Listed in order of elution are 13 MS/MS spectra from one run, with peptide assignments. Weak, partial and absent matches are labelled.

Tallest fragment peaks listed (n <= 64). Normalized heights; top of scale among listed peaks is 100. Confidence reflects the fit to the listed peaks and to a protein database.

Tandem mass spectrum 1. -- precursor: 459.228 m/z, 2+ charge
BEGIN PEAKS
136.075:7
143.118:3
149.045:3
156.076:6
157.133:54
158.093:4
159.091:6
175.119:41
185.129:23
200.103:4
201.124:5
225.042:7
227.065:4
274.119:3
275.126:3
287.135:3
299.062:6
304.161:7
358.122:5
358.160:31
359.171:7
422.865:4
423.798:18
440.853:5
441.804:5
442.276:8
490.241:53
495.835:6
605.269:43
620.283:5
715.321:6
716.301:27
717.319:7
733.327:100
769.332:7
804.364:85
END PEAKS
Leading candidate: LAQDWER, high, 99%
Modified residues: none | Molecular formula: C40H60N12O13 | Bond coverage: 6 of 6 | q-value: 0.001 | Specificity: one end was not made by the enzyme
Peak assignments: 175.119 -> y1, 304.161 -> y2, 490.241 -> y3, 605.269 -> y4, 733.327 -> y5, 804.364 -> y6, 185.129 -> b2, 158.093 -> y1-17, 287.135 -> y2-17, 715.321 -> y5-18, 716.301 -> y5-17, 358.160 -> y5-18^2+, 157.133 -> a2, 200.103 -> AQ internal, 159.091 -> immonium W

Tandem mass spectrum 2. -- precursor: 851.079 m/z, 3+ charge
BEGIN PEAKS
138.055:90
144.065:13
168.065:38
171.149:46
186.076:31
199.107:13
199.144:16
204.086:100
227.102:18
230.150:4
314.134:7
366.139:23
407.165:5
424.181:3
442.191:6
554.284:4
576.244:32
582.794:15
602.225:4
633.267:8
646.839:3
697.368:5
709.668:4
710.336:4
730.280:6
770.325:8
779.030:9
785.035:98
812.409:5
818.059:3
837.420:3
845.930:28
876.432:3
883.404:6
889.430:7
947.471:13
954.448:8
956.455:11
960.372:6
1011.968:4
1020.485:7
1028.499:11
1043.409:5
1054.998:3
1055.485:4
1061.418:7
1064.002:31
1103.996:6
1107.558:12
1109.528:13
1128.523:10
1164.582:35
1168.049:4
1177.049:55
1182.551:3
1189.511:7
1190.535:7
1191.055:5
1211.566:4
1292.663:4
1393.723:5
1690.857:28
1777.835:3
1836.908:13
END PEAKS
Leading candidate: not identified

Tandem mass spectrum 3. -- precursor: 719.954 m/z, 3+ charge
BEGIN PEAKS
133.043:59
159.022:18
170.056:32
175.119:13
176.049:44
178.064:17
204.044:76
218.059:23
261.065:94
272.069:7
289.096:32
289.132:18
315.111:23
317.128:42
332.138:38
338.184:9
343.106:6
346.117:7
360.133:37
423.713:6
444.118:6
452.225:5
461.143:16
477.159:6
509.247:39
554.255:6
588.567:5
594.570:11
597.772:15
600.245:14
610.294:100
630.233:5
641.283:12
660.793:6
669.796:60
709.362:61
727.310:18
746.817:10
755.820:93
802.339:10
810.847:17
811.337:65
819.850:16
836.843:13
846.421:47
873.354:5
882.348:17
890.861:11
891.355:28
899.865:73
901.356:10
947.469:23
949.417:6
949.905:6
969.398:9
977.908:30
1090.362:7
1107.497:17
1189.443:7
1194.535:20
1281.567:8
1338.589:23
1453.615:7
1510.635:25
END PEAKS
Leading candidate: (carb)-C(cam)GVC(cam)QGDGSSC(cam)THVTGNYR, fairly high, 90%
Modified residues: carbamylation on the N-terminus, carbamidomethylation on C1, carbamidomethylation on C4 and carbamidomethylation on C11 | Molecular formula: C82H128N30O33S3 | Bond coverage: 18 of 18 | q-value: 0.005
Peak assignments: 175.119 -> y1, 338.184 -> y2, 452.225 -> y3, 509.247 -> y4, 610.294 -> y5, 709.362 -> y6, 846.421 -> y7, 423.713 -> y7^2+, 947.469 -> y8, 1107.497 -> y9, 554.255 -> y9^2+, 1194.535 -> y10, 597.772 -> y10^2+, 1281.567 -> y11, 641.283 -> y11^2+, 1338.589 -> y12, 669.796 -> y12^2+, 1453.615 -> y13, 727.310 -> y13^2+, 1510.635 -> y14, 755.820 -> y14^2+, 819.850 -> y15^2+, 899.865 -> y16^2+, 600.245 -> y16^3+, 977.908 -> y18^2+, 204.044 -> b1, 261.065 -> b2, 360.133 -> b3, 660.793 -> y12-18^2+, 746.817 -> y14-18^2+, 810.847 -> y15-18^2+, 811.337 -> y15-17^2+, 890.861 -> y16-18^2+, 891.355 -> y16-17^2+, 969.398 -> y18-17^2+, 176.049 -> a1, 332.138 -> a3, 289.096 -> C(cam)Q internal, 317.128 -> GVC(cam) internal, 346.117 -> C(cam)QG internal, 461.143 -> C(cam)QGD internal, 133.043 -> immonium C(cam)

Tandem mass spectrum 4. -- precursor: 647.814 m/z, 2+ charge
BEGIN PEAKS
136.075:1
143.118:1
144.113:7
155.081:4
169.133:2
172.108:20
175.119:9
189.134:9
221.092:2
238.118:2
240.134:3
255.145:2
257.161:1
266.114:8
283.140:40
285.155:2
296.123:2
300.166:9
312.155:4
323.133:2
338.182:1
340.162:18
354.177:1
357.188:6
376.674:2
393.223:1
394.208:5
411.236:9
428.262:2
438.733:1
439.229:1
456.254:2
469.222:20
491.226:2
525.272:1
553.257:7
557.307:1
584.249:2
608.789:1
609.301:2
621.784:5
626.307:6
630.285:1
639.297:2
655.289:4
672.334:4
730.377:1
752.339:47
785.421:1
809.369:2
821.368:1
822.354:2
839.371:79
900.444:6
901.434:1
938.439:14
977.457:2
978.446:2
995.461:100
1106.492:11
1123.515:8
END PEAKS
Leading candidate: (carb)-KQGVSPADMYR, fairly high, 85%
Modified residues: carbamylation on the N-terminus | Molecular formula: C54H87N17O18S | Bond coverage: 10 of 10 | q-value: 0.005
Peak assignments: 175.119 -> y1, 338.182 -> y2, 469.222 -> y3, 584.249 -> y4, 655.289 -> y5, 752.339 -> y6, 376.674 -> y6^2+, 839.371 -> y7, 938.439 -> y8, 995.461 -> y9, 1123.515 -> y10, 172.108 -> b1, 300.166 -> b2, 357.188 -> b3, 456.254 -> b4, 821.368 -> y7-18, 977.457 -> y9-18, 1106.492 -> y10-17, 553.257 -> y10-18^2+, 283.140 -> b2-17, 340.162 -> b3-17, 439.229 -> b4-17, 525.272 -> b5-18, 144.113 -> a1, 428.262 -> a4, 639.297 -> p-17^2+, 285.155 -> QGV internal, 136.075 -> immonium Y

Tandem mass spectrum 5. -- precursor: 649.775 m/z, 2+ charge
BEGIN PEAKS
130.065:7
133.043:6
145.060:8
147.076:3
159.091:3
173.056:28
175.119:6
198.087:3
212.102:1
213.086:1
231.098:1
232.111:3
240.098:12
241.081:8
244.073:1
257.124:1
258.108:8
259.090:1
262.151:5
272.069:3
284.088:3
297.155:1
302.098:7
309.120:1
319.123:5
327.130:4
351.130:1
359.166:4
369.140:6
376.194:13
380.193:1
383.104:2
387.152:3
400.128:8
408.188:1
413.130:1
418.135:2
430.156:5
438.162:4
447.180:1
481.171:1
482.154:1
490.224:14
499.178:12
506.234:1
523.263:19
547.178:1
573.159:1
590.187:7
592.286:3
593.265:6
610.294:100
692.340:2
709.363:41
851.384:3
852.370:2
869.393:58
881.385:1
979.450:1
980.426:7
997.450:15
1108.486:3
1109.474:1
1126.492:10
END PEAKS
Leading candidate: (carb)-EEQC(cam)VSFNSR, fairly high, 90%
Modified residues: carbamylation on the N-terminus and carbamidomethylation on C4 | Molecular formula: C51H79N17O21S | Bond coverage: 9 of 9 | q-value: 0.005
Peak assignments: 175.119 -> y1, 262.151 -> y2, 376.194 -> y3, 523.263 -> y4, 610.294 -> y5, 709.363 -> y6, 869.393 -> y7, 997.450 -> y8, 1126.492 -> y9, 173.056 -> b1, 302.098 -> b2, 430.156 -> b3, 590.187 -> b4, 359.166 -> y3-17, 506.234 -> y4-17, 592.286 -> y5-18, 593.265 -> y5-17, 692.340 -> y6-17, 851.384 -> y7-18, 852.370 -> y7-17, 979.450 -> y8-18, 980.426 -> y8-17, 490.224 -> y8-18^2+, 1108.486 -> y9-18, 1109.474 -> y9-17, 284.088 -> b2-18, 413.130 -> b3-17, 573.159 -> b4-17, 145.060 -> a1, 240.098 -> EQ-18 internal, 258.108 -> EQ internal, 133.043 -> immonium C(cam)

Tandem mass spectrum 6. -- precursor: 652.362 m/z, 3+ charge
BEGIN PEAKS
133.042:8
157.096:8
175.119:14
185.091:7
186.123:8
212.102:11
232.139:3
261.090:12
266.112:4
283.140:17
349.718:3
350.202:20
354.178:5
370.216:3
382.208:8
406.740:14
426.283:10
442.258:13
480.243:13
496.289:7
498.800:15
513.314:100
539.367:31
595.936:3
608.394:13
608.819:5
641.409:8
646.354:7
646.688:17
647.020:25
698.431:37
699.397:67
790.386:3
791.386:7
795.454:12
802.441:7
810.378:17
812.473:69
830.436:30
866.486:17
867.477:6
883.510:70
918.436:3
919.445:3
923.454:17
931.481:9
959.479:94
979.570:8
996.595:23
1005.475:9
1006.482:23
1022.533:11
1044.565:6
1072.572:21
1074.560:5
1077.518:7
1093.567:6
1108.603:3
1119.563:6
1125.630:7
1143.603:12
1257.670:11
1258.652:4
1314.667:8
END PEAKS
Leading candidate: (cam)-RLVLC(cam)MELANGKPQIR, low, 60%
Peak assignments: 175.119 -> y1, 513.314 -> y4, 641.409 -> y5, 698.431 -> y6, 349.718 -> y6^2+, 812.473 -> y7, 406.740 -> y7^2+, 883.510 -> y8, 442.258 -> y8^2+, 996.595 -> y9, 498.800 -> y9^2+, 1125.630 -> y10, 426.283 -> b3, 539.367 -> b4, 699.397 -> b5, 350.202 -> b5^2+, 830.436 -> b6, 959.479 -> b7, 480.243 -> b7^2+, 1072.572 -> b8, 1143.603 -> b9, 1314.667 -> b11, 496.289 -> y4-17, 795.454 -> y7-17, 866.486 -> y8-17, 979.570 -> y9-17, 1108.603 -> y10-17, 802.441 -> a6, 931.481 -> a7, 1044.565 -> a8, 646.354 -> p-18^3+, 646.688 -> p-17^3+, 186.123 -> GK internal, 261.090 -> ME internal, 133.042 -> immonium C(cam), 647.020 -> p-17^3+ M+1

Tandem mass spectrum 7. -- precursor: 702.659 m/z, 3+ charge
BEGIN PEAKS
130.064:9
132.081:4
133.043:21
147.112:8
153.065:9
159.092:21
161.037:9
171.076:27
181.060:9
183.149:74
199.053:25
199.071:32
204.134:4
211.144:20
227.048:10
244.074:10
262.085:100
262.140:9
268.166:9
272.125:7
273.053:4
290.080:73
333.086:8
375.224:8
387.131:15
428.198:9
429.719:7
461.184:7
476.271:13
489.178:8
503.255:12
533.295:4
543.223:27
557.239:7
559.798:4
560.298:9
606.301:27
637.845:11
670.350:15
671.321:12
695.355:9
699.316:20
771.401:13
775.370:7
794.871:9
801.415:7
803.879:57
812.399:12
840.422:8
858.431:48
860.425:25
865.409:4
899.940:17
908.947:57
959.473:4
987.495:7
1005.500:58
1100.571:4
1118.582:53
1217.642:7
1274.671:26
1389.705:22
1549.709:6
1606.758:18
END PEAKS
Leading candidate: C(cam)EPIGC(cam)DGVLFSTH(cam)TLDK, medium, 75%
Peak assignments: 147.112 -> y1, 262.140 -> y2, 375.224 -> y3, 476.271 -> y4, 670.350 -> y5, 771.401 -> y6, 858.431 -> y7, 429.719 -> y7^2+, 1005.500 -> y8, 503.255 -> y8^2+, 1118.582 -> y9, 559.798 -> y9^2+, 1217.642 -> y10, 1274.671 -> y11, 637.845 -> y11^2+, 1389.705 -> y12, 695.355 -> y12^2+, 775.370 -> y13^2+, 1606.758 -> y14, 803.879 -> y14^2+, 860.425 -> y15^2+, 908.947 -> y16^2+, 606.301 -> y16^3+, 290.080 -> b2, 387.131 -> b3, 557.239 -> b5, 840.422 -> y7-18, 987.495 -> y8-18, 1100.571 -> y9-18, 794.871 -> y14-18^2+, 899.940 -> y16-18^2+, 133.043 -> a1, 262.085 -> a2, 183.149 -> PI-28 internal, 211.144 -> PI internal, 268.166 -> PIG internal, 272.125 -> DGV internal, 333.086 -> GC(cam)D internal, 428.198 -> PIGC(cam) internal, 543.223 -> PIGC(cam)D internal

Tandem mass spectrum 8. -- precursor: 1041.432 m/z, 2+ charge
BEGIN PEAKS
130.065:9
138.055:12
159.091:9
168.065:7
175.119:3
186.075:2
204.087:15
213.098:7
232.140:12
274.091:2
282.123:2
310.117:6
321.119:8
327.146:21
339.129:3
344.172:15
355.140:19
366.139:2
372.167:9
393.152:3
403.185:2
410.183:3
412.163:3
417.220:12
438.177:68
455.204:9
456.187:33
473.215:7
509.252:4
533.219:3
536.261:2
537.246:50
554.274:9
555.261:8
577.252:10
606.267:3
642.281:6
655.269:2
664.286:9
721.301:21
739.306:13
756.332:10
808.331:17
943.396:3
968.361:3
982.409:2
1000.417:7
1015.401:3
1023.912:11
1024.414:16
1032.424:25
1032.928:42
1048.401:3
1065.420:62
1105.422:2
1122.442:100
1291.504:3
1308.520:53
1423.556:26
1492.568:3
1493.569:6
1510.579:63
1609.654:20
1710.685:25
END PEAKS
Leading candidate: none found

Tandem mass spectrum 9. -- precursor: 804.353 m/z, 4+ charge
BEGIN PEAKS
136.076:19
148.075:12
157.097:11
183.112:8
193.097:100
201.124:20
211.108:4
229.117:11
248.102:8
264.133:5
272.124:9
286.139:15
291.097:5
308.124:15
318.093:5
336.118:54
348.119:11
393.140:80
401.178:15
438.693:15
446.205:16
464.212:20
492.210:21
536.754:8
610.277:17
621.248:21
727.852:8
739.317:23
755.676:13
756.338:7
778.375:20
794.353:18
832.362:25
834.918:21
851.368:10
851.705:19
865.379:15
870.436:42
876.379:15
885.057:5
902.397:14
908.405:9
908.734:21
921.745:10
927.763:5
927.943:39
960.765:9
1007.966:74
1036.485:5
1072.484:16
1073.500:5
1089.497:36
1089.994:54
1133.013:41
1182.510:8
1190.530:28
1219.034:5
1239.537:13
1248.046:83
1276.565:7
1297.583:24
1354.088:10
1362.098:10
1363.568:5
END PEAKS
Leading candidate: (cam)-YDGVEVDDSYC(cam)DALTRPEPVHEFC(cam)AGR, low, 60%; YD(cam)GVEVDDSYC(cam)DALTRPEPVHEFC(cam)AGR, very low, 10%
These differ only in where the modification sits.
Peak assignments for the first candidate: 610.277 -> y5, 739.317 -> y6, 876.379 -> y7, 438.693 -> y7^2+, 536.754 -> y9^2+, 727.852 -> y12^2+, 778.375 -> y13^2+, 834.918 -> y14^2+, 870.436 -> y15^2+, 927.943 -> y16^2+, 1007.966 -> y17^2+, 1089.497 -> y18^2+, 1133.013 -> y19^2+, 755.676 -> y19^3+, 1190.530 -> y20^2+, 1248.046 -> y21^2+, 832.362 -> y21^3+, 1297.583 -> y22^2+, 865.379 -> y22^3+, 1362.098 -> y23^2+, 908.405 -> y23^3+, 336.118 -> b2, 393.140 -> b3, 492.210 -> b4, 621.248 -> b5, 1239.537 -> y21-17^2+, 193.097 -> a1, 308.124 -> a2, 464.212 -> a4, 157.097 -> GV internal, 201.124 -> VE-28 internal, 211.108 -> VE-18 internal, 229.117 -> VE internal, 272.124 -> DGV internal, 286.139 -> GVE internal, 318.093 -> DDS internal, 136.076 -> immonium Y, 908.734 -> y23^3+ M+1, 1089.994 -> y18^2+ M+1

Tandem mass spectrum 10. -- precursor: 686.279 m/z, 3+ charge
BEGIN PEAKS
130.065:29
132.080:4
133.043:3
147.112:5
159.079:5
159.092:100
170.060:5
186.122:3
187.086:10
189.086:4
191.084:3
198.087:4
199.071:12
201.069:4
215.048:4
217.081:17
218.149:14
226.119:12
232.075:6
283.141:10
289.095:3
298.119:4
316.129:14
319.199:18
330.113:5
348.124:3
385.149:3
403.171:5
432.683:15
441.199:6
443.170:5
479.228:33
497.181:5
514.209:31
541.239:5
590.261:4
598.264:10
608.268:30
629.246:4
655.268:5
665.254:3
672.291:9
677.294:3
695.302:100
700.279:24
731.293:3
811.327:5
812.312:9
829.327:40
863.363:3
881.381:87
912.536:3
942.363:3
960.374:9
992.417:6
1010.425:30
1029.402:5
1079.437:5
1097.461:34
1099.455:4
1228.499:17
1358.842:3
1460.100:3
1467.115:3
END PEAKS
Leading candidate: AC(cam)GPQWEMSEWSEC(cam)TAK, high, 99%
Modified residues: carbamidomethylation on C2 and carbamidomethylation on C14 | Molecular formula: C86H125N23O30S3 | Bond coverage: 14 of 16 | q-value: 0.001 | Specificity: one end was not made by the enzyme
Peak assignments: 147.112 -> y1, 218.149 -> y2, 319.199 -> y3, 479.228 -> y4, 608.268 -> y5, 695.302 -> y6, 881.381 -> y7, 441.199 -> y7^2+, 1010.425 -> y8, 1097.461 -> y9, 1228.499 -> y10, 232.075 -> b2, 289.095 -> b3, 514.209 -> b5, 700.279 -> b6, 829.327 -> b7, 960.374 -> b8, 590.261 -> y5-18, 677.294 -> y6-18, 863.363 -> y7-18, 432.683 -> y7-17^2+, 992.417 -> y8-18, 1079.437 -> y9-18, 497.181 -> b5-17, 811.327 -> b7-18, 812.312 -> b7-17, 942.363 -> b8-18, 1029.402 -> b9-18, 672.291 -> a6, 189.086 -> SE-28 internal, 199.071 -> SE-18 internal, 217.081 -> SE internal, 226.119 -> PQ internal, 283.141 -> GPQ internal, 298.119 -> WE-18 internal, 316.129 -> WE internal, 330.113 -> EMS-18 internal, 348.124 -> EMS internal, 443.170 -> C(cam)GPQ internal, 541.239 -> PQWE internal, 133.043 -> immonium C(cam), 159.092 -> immonium W

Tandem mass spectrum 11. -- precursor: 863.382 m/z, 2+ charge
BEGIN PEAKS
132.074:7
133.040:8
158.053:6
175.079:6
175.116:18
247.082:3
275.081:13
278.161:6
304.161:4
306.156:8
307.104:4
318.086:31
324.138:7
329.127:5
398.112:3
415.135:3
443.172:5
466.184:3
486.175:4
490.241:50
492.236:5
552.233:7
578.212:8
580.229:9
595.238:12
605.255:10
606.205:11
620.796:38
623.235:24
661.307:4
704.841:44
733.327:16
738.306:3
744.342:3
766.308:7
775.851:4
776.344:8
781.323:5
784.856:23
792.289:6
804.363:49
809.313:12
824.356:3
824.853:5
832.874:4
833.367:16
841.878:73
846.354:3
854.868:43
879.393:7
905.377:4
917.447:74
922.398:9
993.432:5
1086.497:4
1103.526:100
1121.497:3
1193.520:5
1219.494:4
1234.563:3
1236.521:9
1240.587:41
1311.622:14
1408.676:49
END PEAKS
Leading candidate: (carb)-NC(cam)PAHWLAQDWER, medium, 65%
Peak assignments: 304.161 -> y2, 490.241 -> y3, 733.327 -> y5, 804.363 -> y6, 917.447 -> y7, 1103.526 -> y8, 1240.587 -> y9, 620.796 -> y9^2+, 1311.622 -> y10, 1408.676 -> y11, 704.841 -> y11^2+, 784.856 -> y12^2+, 158.053 -> b1, 318.086 -> b2, 415.135 -> b3, 486.175 -> b4, 623.235 -> b5, 809.313 -> b6, 922.398 -> b7, 993.432 -> b8, 1121.497 -> b9, 1236.521 -> b10, 1086.497 -> y8-17, 775.851 -> y12-18^2+, 776.344 -> y12-17^2+, 398.112 -> b3-17, 606.205 -> b5-17, 792.289 -> b6-17, 905.377 -> b7-17, 1219.494 -> b10-17, 595.238 -> a5, 781.323 -> a6, 854.868 -> p-17^2+, 306.156 -> PAH internal, 329.127 -> C(cam)PA internal, 466.184 -> C(cam)PAH internal, 492.236 -> PAHW internal

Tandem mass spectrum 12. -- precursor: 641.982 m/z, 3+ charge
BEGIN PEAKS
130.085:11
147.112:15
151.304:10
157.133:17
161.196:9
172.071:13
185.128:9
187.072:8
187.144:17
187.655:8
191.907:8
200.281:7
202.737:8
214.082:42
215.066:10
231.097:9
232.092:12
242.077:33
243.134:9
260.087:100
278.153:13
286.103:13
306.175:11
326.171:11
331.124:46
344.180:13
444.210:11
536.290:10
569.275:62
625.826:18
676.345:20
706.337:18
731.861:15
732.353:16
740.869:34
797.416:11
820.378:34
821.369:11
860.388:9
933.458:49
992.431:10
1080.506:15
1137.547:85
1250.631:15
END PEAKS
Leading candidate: (cam)-SDALETLGFLNHYQMK, medium, 70%
Peak assignments: 147.112 -> y1, 278.153 -> y2, 569.275 -> y4, 706.337 -> y5, 820.378 -> y6, 933.458 -> y7, 1137.547 -> y9, 1250.631 -> y10, 625.826 -> y10^2+, 676.345 -> y11^2+, 740.869 -> y12^2+, 797.416 -> y13^2+, 260.087 -> b2, 331.124 -> b3, 444.210 -> b4, 130.085 -> y1-17, 731.861 -> y12-18^2+, 732.353 -> y12-17^2+, 242.077 -> b2-18, 232.092 -> a2, 157.133 -> AL-28 internal, 185.128 -> AL internal, 187.072 -> DA internal, 231.097 -> ET internal, 243.134 -> LE internal, 326.171 -> LET-18 internal, 344.180 -> LET internal

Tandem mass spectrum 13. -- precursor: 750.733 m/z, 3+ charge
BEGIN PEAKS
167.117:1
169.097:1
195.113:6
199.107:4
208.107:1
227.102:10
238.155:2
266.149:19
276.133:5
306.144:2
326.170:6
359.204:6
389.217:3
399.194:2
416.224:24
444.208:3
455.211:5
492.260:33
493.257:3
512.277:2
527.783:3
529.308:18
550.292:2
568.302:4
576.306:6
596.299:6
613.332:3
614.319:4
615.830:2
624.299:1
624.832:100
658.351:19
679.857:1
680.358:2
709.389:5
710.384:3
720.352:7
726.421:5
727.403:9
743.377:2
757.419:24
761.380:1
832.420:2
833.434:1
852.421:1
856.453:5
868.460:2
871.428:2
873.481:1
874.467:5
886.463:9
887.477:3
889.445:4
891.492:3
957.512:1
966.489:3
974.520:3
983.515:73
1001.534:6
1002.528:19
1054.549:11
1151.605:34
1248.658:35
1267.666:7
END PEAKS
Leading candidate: LGLN(deam)SQLFQPPAPEVELGPSR, medium, 70%; LGLNSQ(deam)LFQPPAPEVELGPSR, very low, 20%
These differ only in where the modification sits.
Peak assignments for the first candidate: 359.204 -> y3, 416.224 -> y4, 529.308 -> y5, 658.351 -> y6, 757.419 -> y7, 886.463 -> y8, 983.515 -> y9, 492.260 -> y9^2+, 1054.549 -> y10, 527.783 -> y10^2+, 1151.605 -> y11, 576.306 -> y11^2+, 1248.658 -> y12, 624.832 -> y12^2+, 614.319 -> b6, 727.403 -> b7, 874.467 -> b8, 1002.528 -> b9, 1267.666 -> b12, 399.194 -> y4-17, 512.277 -> y5-17, 966.489 -> y9-17, 615.830 -> y12-18^2+, 679.857 -> y13-18^2+, 596.299 -> b6-18, 709.389 -> b7-18, 856.453 -> b8-18, 167.117 -> PP-28 internal, 169.097 -> PA internal, 195.113 -> PP internal, 199.107 -> PE-28 internal, 227.102 -> PE internal, 266.149 -> PPA internal, 276.133 -> FQ internal, 326.170 -> PEV internal, 389.217 -> QLF internal, 444.208 -> LN(deam)SQ internal, 455.211 -> PEVE internal, 680.358 -> y13-18^2+ M+1

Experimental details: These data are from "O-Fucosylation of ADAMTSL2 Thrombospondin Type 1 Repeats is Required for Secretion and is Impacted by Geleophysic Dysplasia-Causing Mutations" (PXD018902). Sample species: Mus musculus. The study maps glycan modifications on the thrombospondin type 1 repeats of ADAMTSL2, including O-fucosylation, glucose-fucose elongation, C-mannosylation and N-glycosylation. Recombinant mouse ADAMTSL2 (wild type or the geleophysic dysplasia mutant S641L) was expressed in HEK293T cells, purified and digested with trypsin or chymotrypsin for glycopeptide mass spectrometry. Recorded for this sample: strain: HEK293T (expression host); material: purified recombinant ADAMTSL2-Myc-6xHis protein. Digestion: trypsin. For these measurements the instrument was Q Exactive and fragmentation was done by HCD.